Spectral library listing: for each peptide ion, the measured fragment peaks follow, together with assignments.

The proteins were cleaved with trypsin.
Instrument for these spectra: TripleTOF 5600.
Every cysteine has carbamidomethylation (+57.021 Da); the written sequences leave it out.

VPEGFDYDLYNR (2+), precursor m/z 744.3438
110.07[46] 136.07[27] [Y immonium]
159.08[21] 166.12[43]
167.08[21] 175.12[23] [y1]
195.11[21] 197.13[37] [b2]
199.11[27] [PE-CO internal] 227.10[104] [PE internal]
229.15[34] 255.11[23]
266.11[34] 272.13[27] [y2-NH3]
284.13[48] 289.17[35]
326.18[37] [b3] 383.20[27] [b4]
394.26[27] 403.20[51]
412.27[144] 431.19[43]
452.22[69] [y3] 453.17[34]
474.22[98] 500.22[27]
546.22[57] [PEGFD internal] 565.31[206] [y4]
578.28[30] 636.29[49]
645.30[34] 654.29[999]
672.30[215] 680.35[53] [y5]
685.81[37] [y11-H2O++] 694.81[286] [y11++]
695.32[54] 709.25[43]
726.37[30] 805.22[30]
824.32[26] 826.37[29] [y6-NH3]
842.37[16] 843.40[245] [y6]
892.37[21] 901.85[14]
911.44[52] 923.37[37] [b8]
958.44[138] [y7] 963.34[16]
1032.42[16] 1045.53[21]
1047.48[14] 1082.46[21]
1105.46[58] 1105.52[42] [y8]
1158.52[21] 1162.51[435] [y9]
1183.45[14] 1273.55[34] [y10-H2O]
1291.55[345] [y10] 1301.52[21]
1332.58[21] 1388.62[50] [y11]
Estimated confidence: firm, 99%

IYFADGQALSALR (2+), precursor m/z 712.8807
120.08[82] [F immonium] 136.08[150] [Y immonium]
157.10[18] 175.12[50] [y1]
191.12[25] 219.12[50]
249.16[493] [a2] 257.12[25] [GQA internal]
263.14[64] 272.16[18]
277.15[403] [b2] 283.15[107]
288.20[43] [y2] 311.14[35] [YF internal]
334.14[43] [FAD internal] 353.22[46]
359.24[50] [y3] 372.15[29]
379.20[28] 382.17[21]
398.17[18] 401.22[25]
403.20[25] 424.23[160] [b3]
429.24[21] [y4-NH3] 440.23[21]
446.27[221] [y4] 451.20[24]
457.22[22] 467.27[28]
495.26[59] [b4] 497.20[35] [YFAD internal]
519.23[25] 543.21[46]
559.35[148] [y5] 574.81[110] [y11++]
575.32[21] 601.24[21]
610.29[66] [b5] 615.35[46]
619.26[28] 630.40[266] [y6]
631.41[32] 656.34[50] [y12++]
677.30[122] 678.32[57]
741.42[21] [y7-NH3] 758.44[81] [y7]
795.37[43] [b7] 798.46[22] [y8-NH3]
815.47[628] [y8] 816.48[64]
866.40[50] [b8] 913.46[32] [y9-NH3]
930.50[661] [y9] 960.45[53]
979.48[46] [b9] 983.54[39] [y10-H2O]
984.52[18] [y10-NH3] 1001.54[609] [y10]
1130.58[21] [y11-H2O] 1131.58[35] [y11-NH3]
1148.60[999] [y11] 1311.67[69] [y12]
Estimated confidence: firm, 99%

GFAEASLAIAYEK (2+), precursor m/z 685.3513
120.08[402] [F immonium] 141.06[134]
175.11[134] 177.10[134] [a2]
185.13[179] 186.09[179]
223.10[134] 226.11[134]
235.11[134] 256.16[134]
300.10[179] 335.16[134]
337.19[134] 372.23[134]
373.19[179] 409.23[134]
427.21[134] 439.22[223] [y3]
455.20[134] 490.28[268]
510.25[241] [y4] 512.27[226]
556.24[179] 596.26[179]
599.34[313] 613.34[179]
623.34[135] [y5] 669.34[223]
676.35[147] [p-H2O++] 683.30[806]
694.38[223] [y6] 712.39[536]
796.37[492] 825.48[672]
894.50[637] [y8] 897.42[999]
900.40[89] 965.53[581] [y9]
1035.50[134] 1055.53[89]
1076.54[89] [b11-H2O] 1083.50[541]
1094.56[402] [b11] 1117.51[89]
1127.57[89] 1165.61[491] [y11]
1184.53[402] 1185.60[89]
1210.49[89] 1688.77[45]
1815.92[48]
Estimated confidence: firm, 99%